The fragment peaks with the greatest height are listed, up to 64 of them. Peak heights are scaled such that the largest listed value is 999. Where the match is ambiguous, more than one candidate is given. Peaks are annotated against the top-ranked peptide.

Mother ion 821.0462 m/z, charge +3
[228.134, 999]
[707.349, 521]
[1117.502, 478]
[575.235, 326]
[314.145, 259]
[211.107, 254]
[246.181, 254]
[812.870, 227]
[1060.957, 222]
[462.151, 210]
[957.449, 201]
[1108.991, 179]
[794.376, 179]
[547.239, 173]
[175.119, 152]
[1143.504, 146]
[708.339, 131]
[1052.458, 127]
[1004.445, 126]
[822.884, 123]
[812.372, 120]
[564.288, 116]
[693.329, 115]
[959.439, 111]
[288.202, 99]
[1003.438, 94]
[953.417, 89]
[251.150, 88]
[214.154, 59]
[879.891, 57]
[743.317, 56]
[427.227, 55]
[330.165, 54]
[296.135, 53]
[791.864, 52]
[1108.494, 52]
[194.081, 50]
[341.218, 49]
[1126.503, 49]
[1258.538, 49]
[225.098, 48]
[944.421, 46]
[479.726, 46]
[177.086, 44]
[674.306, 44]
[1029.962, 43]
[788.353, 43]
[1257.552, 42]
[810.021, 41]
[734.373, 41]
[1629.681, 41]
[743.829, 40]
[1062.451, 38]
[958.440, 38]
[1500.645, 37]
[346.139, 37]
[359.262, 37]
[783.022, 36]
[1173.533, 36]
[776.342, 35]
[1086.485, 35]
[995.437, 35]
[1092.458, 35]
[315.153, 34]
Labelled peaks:
177.086,y2 +SA
314.145,y3 +H
427.227,y4 +L
564.288,y5 +H
693.329,y6 +E
794.376,y7 +T
957.449,y8 +Y
1086.485,y9 +E
1143.504,y10 +G
1258.538,y11 +N(deam)
1629.681,y14 +QNE
1003.438,y17(2+) +TFK
1060.957,y18(2+) +D
1117.502,y19(2+) +I
228.134,b2 +VQ
341.218,b3 +I
296.135,y3-H2O
1108.494,y19-H2O(2+)
1108.991,y19-NH3(2+)
211.107,b2-NH3
225.098,int HS
251.150,int HL
330.165,int IDT
Match: VQIDTFKQNEN(deam)GEYTEHLHSA (prob. 0.70); VQIDTFKQ(deam)NENGEYTEHLHSA (prob. 0.15); VQIDTFKQN(deam)ENGEYTEHLHSA (prob. 0.10)
The fragments leave the site open.
Species: Homo sapiens
Measured neutral mass: 2460.117 Da

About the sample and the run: The sample derives from Homo sapiens. Recorded for this sample: strain: K562; treatment: none (nuclear proteome); extract: nuclear extract, FASP digest; method: label-free, SAX fractionation; fraction: SAX pH 4. Dissociation method: HCD.